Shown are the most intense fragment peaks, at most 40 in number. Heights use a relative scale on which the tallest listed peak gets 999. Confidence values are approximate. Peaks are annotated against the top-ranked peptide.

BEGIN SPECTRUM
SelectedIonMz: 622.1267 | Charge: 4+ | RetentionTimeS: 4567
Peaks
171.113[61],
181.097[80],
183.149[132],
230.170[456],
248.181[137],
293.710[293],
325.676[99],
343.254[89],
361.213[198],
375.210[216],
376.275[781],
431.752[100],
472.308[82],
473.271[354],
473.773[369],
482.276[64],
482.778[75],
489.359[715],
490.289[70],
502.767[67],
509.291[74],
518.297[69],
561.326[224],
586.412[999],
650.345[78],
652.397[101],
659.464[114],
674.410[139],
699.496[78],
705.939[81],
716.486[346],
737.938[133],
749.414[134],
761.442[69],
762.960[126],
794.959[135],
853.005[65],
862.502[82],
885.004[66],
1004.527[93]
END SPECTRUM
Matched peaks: intact tag (230.17), y3 2+ (293.71), b1 (343.25), y1 (376.28), int. K[TMT6plex]N (472.31), y2 (489.36), b2 (490.29), b3 (561.33), y3 (586.41), b4 (674.41), y4 (699.50), b9 2+ (737.94), b5 (761.44), b10 2+ (794.96), b12-H2O 2+ (885.00), b7 (1004.53)
Peptide candidates:
1. [TMT6plex]-LM[Oxidation]ALSNEIK[TMT6plex]NPTIPLK[TMT6plex], probability 99%
Formula: C104[13C]12H200N23[15N]3O30S
Precursor mass error: -7.3 ppm
Share of listed intensity explained: 58%
Bonds covered: 12 of 15
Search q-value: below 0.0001
Source protein: Myomesin 2 (MYOM2, F7AS17)
Protein's organism: Equus caballus
Neutral mass: 2484.478 Da
Residues the ladder does not order: N6-E7, I8-K9, P11-T12

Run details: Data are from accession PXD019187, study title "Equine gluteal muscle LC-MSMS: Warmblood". organism=Equus caballus. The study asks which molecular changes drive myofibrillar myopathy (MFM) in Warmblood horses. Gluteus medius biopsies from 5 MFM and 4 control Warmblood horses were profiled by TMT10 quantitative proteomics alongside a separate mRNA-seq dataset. Experimental condition: strain: Warmblood; material: gluteus medius muscle; mixed groups: myofibrillar myopathy and control horses in one TMT10 set; extract: RIPA buffer protein extract, tryptic peptides. Protease: trypsin. MS instrument: Q Exactive HF.